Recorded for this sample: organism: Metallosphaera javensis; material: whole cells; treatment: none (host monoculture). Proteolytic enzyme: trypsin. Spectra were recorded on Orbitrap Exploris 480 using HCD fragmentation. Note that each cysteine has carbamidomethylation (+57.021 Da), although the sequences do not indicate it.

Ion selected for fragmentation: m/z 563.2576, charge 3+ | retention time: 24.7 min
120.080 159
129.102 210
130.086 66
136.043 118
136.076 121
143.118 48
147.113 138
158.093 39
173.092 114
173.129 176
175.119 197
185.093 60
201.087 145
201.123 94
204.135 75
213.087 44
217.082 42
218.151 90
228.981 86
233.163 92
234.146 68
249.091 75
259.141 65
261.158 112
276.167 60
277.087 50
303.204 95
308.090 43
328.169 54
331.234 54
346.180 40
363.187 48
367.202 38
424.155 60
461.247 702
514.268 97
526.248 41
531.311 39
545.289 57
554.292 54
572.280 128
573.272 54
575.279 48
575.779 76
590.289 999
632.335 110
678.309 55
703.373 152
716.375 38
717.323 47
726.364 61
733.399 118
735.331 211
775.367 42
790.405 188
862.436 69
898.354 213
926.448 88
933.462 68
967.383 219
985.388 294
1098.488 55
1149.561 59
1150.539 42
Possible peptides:
- KGEFESGM[+31.9898]SLEGQTR (high)
Modified residues: dioxidation on M8; Chemical formula: C68H110N20O28S; Monoisotopic mass: 1686.7519 Da; Matched intensity: 56%; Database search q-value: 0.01; Observed mass: 1686.751 Da
Ion assignments:
120.080 159 immonium F
129.102 210 unassigned
130.086 66 unassigned
136.043 118 unassigned
136.076 121 unassigned
143.118 48 unassigned
147.113 138 unassigned
158.093 39 y1-NH3
173.092 114 unassigned
173.129 176 internal-SL-CO
175.119 197 y1
185.093 60 unassigned
201.087 145 unassigned
201.123 94 internal-SL
204.135 75 unassigned
213.087 44 unassigned
217.082 42 internal-ES
218.151 90 unassigned
228.981 86 unassigned
233.163 92 unassigned
234.146 68 unassigned
249.091 75 unassigned
259.141 65 y2-NH3
261.158 112 unassigned
276.167 60 y2
277.087 50 unassigned
303.204 95 unassigned
308.090 43 internal-SGM[+31.9898]
328.169 54 unassigned
331.234 54 unassigned
346.180 40 unassigned
363.187 48 unassigned
367.202 38 unassigned
424.155 60 unassigned
461.247 702 y4
514.268 97 unassigned
526.248 41 unassigned
531.311 39 unassigned
545.289 57 unassigned
554.292 54 unassigned
572.280 128 y5-H2O
573.272 54 b5-H2O
575.279 48 unassigned
575.779 76 unassigned
590.289 999 y5
632.335 110 unassigned
678.309 55 b6
703.373 152 y6
716.375 38 unassigned
717.323 47 b7-H2O
726.364 61 unassigned
733.399 118 unassigned
735.331 211 b7
775.367 42 unassigned
790.405 188 y7
862.436 69 unassigned
898.354 213 b8
926.448 88 unassigned
933.462 68 unassigned
967.383 219 b9-H2O
985.388 294 b9
1098.488 55 unassigned
1149.561 59 unassigned
1150.539 42 unassigned